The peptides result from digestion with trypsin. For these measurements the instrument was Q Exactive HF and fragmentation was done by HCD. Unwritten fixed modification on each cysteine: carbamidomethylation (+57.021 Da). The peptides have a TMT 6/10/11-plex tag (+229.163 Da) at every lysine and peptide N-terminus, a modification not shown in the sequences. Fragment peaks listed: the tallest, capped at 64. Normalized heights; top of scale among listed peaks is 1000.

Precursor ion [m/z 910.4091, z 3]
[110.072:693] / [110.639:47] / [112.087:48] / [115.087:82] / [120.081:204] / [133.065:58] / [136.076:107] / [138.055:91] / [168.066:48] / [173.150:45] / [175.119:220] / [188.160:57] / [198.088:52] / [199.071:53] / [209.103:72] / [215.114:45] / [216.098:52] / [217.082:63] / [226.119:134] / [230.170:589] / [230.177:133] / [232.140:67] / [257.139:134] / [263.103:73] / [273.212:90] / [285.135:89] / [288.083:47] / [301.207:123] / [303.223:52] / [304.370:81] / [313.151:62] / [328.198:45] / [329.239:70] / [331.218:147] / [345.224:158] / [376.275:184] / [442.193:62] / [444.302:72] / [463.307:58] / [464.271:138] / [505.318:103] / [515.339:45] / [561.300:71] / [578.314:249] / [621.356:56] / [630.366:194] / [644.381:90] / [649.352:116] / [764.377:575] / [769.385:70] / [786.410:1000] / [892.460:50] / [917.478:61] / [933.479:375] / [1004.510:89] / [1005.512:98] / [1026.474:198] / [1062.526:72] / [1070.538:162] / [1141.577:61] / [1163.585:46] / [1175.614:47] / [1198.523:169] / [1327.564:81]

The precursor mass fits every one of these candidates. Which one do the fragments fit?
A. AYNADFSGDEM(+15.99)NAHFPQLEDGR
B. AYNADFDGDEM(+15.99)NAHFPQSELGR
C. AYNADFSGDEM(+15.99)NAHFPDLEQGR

B, i.e. AYNADFDGDEM(+15.99)NAHFPQSELGR. How many b and y ions match? 7 for A, 16 for B and 7 for C.

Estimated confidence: 99%
Identified fragments: 175.119 -> y1 | 232.140 -> y2 | 345.224 -> y3 | 561.300 -> y5 | 786.410 -> y7 | 933.479 -> y8 | 1070.538 -> y9 | 1141.577 -> y10 | 301.207 -> b1 | 464.271 -> b2 | 578.314 -> b3 | 649.352 -> b4 | 764.377 -> b5 | 1026.474 -> b7 | 1198.523 -> b9 | 1327.564 -> b10 | 215.114 -> y2-NH3 | 328.198 -> y3-NH3 | 769.385 -> y7-NH3 | 273.212 -> a1 | 621.356 -> a4 | 198.088 -> internal QS-H2O | 199.071 -> internal SE-H2O | 209.103 -> internal AH | 216.098 -> internal QS | 217.082 -> internal SE | 226.119 -> internal PQ | 257.139 -> internal HF-CO | 263.103 -> internal DF | 285.135 -> internal HF | 288.083 -> internal DGD | 313.151 -> internal PQS | 442.193 -> internal PQSE | 110.072 -> imm(H) | 112.087 -> imm(R-NH3) | 120.081 -> imm(F) | 136.076 -> imm(Y) | 230.170 -> whole tag